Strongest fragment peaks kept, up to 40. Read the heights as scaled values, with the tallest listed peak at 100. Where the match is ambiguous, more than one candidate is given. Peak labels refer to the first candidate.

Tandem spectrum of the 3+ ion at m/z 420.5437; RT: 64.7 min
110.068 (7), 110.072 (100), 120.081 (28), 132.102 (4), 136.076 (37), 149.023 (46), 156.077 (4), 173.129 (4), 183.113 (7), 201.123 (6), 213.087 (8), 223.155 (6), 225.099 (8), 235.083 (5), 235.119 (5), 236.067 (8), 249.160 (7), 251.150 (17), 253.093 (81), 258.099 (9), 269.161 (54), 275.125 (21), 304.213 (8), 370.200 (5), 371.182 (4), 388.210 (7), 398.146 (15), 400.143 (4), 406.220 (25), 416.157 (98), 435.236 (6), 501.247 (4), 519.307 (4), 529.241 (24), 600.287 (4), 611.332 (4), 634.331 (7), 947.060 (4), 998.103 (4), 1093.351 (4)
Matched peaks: imm H at 110.072, y1 at 132.102, imm Y at 136.076, internal PD at 213.087, a2 at 225.099, b2-H2O at 235.083, y2-H2O at 251.150, b2 at 253.093, y2 at 269.161, internal HH at 275.125, y3-H2O at 388.210, b3-H2O at 398.146, y3 at 406.220, b3 at 416.157, a4 at 501.247, y4 at 519.307, b4 at 529.241, internal PDLHH at 600.287, y5 at 634.331
Sequences that fit:
1. DHYLPDLHHL (0.99)
Modified residues: none
Formula: C58H82N16O16
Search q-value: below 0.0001
From protein: Laminin subunit alpha-5 (LAMA5, O15230)
Measured neutral mass: 1258.609 Da

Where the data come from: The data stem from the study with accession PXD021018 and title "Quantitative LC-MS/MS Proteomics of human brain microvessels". Taxon: Homo sapiens. Sample conditions: material: brain microvessels; extract: tryptic peptides (FASP). Digestion of the proteins employed trypsin. Note that the data were acquired on Q Exactive HF with HCD fragmentation.